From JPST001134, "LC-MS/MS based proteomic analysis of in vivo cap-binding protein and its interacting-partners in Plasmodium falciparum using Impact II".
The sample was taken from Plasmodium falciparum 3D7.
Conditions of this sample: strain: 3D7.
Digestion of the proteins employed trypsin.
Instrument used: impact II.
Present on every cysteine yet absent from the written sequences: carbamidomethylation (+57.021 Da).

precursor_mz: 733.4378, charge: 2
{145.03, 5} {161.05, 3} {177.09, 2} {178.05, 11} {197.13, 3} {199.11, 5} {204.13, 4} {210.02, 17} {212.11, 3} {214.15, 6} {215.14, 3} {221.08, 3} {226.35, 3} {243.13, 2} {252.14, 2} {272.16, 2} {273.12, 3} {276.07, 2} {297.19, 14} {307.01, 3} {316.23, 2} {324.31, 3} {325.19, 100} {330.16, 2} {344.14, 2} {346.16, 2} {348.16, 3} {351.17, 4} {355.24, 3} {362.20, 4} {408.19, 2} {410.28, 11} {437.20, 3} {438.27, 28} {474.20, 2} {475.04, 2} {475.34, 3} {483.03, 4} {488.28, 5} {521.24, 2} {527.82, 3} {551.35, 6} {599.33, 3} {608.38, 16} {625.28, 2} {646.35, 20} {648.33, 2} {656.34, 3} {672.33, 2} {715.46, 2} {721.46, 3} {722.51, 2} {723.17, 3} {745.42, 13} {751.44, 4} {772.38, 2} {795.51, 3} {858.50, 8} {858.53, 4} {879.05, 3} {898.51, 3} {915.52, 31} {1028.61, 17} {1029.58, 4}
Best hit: (+26)-LGQILGLVGTNGIGK
Est. probability: 0.90
Not ruled out: none found
Modified residues: an acetaldehyde adduct on the N-terminus
Monoisotopic mass: 1464.8664 Da
Mass error: -3.7 ppm
Explained intensity: 64%
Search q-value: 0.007
Observed mass: 1464.861 Da
Labelled peaks: 204.13 y2 | 488.28 y5 | 646.35 y7 | 745.42 y8 | 858.50 y9 | 915.52 y10 | 1028.61 y11 | 197.13 b2 | 325.19 b3 | 438.27 b4 | 551.35 b5 | 608.38 b6 | 721.46 b7 | 898.51 y10-NH3 | 297.19 a3 | 410.28 a4 | 273.12 GTN internal